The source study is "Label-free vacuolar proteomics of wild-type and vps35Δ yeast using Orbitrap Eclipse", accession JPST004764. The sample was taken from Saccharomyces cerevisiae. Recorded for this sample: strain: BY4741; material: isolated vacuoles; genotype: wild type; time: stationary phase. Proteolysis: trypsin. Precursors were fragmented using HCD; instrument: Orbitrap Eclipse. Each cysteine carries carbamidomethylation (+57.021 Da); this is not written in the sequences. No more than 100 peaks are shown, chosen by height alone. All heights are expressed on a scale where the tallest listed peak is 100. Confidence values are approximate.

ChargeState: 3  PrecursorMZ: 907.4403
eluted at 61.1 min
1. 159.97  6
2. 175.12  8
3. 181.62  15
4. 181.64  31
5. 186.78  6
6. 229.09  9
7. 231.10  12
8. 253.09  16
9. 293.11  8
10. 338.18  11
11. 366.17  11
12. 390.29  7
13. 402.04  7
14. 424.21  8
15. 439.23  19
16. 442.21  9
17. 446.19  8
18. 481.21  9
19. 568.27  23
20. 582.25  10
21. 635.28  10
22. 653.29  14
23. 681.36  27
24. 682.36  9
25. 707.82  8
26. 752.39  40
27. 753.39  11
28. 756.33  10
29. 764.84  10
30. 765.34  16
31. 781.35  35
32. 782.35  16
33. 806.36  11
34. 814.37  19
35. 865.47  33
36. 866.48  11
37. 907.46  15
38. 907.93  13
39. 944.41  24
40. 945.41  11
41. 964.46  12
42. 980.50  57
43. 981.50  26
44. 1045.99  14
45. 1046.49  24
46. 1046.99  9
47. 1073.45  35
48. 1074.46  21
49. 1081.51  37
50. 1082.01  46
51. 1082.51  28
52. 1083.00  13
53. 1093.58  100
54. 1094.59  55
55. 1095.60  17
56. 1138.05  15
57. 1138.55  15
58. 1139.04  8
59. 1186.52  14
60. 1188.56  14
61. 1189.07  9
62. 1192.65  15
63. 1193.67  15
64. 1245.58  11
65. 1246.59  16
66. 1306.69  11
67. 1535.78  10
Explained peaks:
175.12: y1
229.09: int. NN
231.10: int. ET
253.09: b2
293.11: int. YE
338.18: y2
366.17: b3
439.23: y3
481.21: b4
568.27: y4
582.25: b5
635.28: b6-H2O
653.29: b6
681.36: y5
682.36: y5 iso1
707.82: b12^2+
752.39: y6
753.39: y6 iso1
756.33: b13-NH3^2+
764.84: b13^2+
765.34: b13^2+ iso1
781.35: b7
782.35: b7 iso1
814.37: b14^2+
865.47: y7
866.48: y7 iso1
944.41: b8
945.41: b8 iso1
980.50: y8
981.50: y8 iso1
1073.45: b9
1074.46: b9 iso1
1093.58: y9
1094.59: y9 iso1
1095.60: y9 iso2
1186.52: b10
1192.65: y10
1306.69: y11
Hits:
#1 DHIDTAQYELNNNVLDLALETYR	0.99
Modified residues: none
Formula: C118H182N32O42
Monoisotopic mass: 2719.3089 Da
Mass error: -3.6 ppm
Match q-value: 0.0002
From protein: GPI-anchor transamidase (GPI8, P49018)
Organism: Saccharomyces cerevisiae
Observed mass: 2719.299 Da
Order taken from the database: D1-H2